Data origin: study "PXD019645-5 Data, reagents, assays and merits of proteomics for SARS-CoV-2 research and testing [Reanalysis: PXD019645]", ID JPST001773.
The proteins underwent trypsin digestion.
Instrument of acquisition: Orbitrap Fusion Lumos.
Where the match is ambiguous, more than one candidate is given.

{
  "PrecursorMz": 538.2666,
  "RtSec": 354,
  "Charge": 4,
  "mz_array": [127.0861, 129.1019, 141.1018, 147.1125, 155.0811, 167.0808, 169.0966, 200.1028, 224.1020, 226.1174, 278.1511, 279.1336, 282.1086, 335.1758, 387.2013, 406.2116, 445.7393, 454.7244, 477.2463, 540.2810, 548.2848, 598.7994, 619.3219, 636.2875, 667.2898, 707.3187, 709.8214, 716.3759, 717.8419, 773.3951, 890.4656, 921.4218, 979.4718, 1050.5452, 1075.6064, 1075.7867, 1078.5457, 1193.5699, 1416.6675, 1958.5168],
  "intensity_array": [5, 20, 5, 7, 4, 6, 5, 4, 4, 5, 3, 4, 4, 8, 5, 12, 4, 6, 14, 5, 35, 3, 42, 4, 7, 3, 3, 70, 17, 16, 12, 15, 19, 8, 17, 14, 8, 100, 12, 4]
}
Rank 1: GSKPC[+57.0215]HIQAVDPSGPAAAAGMK
Posterior probability: 99%
Competing matches: none in contention
Formula: C90H148N28O29S2; Theoretical neutral mass: 2149.0408 Da; Mass error: -1.6 ppm; Intensity explained: 82%; Cleavages seen: 14 of 21; Neutral mass: 2149.037 Da; Residues the ladder does not order: G1-H6, I7-Q8, P12-S13
Fragment annotation: 1193.5699 is b11 | 716.3759 is y8 | 619.3219 is y7 | 548.2848 is y6 | 129.1019 is y1-H2O | 979.4718 is b9 | 717.8419 is b14²⁺ | 773.3951 is y9 | 477.2463 is y5 | 406.2116 is y4 | 1416.6675 is b14-H2O | 1078.5457 is b10 | 335.1758 is y3 | 1050.5452 is a10 | 667.2898 is b6 | 147.1125 is y1 | 454.7244 is b8²⁺ | 127.0861 is internal GP-CO | 387.2013 is y9²⁺ | 169.0966 is internal PA | 226.1174 is internal GPA | 141.1018 is internal PA-CO | 155.0811 is internal GP | 200.1028 is internal QA | 636.2875 is internal PC[+57.0215]HIQ | 278.1511 is y2